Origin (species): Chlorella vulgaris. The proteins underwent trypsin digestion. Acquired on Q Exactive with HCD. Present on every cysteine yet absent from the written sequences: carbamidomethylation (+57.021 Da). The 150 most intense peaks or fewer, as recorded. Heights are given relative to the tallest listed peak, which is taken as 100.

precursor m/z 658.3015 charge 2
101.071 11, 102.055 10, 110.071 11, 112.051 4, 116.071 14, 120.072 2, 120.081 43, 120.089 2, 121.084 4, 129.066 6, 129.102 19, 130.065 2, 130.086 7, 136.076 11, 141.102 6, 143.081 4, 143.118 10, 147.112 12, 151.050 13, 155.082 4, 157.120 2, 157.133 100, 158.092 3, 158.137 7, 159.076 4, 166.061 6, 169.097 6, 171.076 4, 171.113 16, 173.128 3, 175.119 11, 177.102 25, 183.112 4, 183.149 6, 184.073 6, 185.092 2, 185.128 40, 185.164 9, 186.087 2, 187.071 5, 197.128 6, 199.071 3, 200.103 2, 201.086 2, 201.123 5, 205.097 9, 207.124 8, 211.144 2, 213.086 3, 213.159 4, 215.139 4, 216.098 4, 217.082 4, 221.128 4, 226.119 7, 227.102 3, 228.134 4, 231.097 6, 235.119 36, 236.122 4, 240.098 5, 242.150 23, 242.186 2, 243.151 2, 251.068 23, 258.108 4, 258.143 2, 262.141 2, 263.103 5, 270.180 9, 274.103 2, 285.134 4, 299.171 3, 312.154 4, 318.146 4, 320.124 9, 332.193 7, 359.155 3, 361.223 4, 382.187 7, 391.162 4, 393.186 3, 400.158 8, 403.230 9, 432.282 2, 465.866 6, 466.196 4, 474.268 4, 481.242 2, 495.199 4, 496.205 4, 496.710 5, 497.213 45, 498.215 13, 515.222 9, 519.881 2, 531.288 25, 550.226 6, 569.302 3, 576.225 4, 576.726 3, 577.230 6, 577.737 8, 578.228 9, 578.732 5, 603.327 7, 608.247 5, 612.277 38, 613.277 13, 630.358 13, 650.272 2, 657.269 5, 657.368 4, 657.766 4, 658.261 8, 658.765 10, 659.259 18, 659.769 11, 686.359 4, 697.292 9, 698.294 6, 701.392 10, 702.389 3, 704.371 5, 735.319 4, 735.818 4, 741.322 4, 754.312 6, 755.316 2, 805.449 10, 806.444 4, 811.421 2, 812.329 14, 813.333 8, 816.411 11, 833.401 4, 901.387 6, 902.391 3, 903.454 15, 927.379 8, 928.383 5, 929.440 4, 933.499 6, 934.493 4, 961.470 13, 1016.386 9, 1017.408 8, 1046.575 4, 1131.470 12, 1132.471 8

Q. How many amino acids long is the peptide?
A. Residues: 12.

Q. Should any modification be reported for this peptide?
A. No, none.

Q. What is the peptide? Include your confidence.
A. ALGFDAEPHFDP
Estimated probability: 99%

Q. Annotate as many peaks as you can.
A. 102.055 = immonium E; 110.071 = immonium H; 116.071 = y1; 120.081 = immonium F; 121.084 = immonium F M+1; 157.133 = a2; 158.137 = a2 M+1; 185.128 = b2; 213.086 = y2-H2O; 231.097 = y2; 242.150 = b3; 243.151 = b3 M+1; 320.124 = internal GFD; 382.187 = internal PHF; 391.162 = internal GFDA; 400.158 = internal HFD; 497.213 = y4-H2O; 498.215 = y4-H2O M+1; 515.222 = y4; 612.277 = y5; 613.277 = y5 M+1; 741.322 = y6; 927.379 = y8; 928.383 = y8 M+1; 1131.470 = y10; 1132.471 = y10 M+1

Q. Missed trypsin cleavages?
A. Missed sites: 0.

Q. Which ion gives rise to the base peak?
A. m/z 157.133 = a2; the first 2 residues (AL), charge 1+, minus CO.

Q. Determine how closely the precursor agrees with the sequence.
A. m/z (calc) = 658.3013; error = +0.3 ppm.

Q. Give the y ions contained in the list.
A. y1, y2, y4, y5, y6, y8 and y10.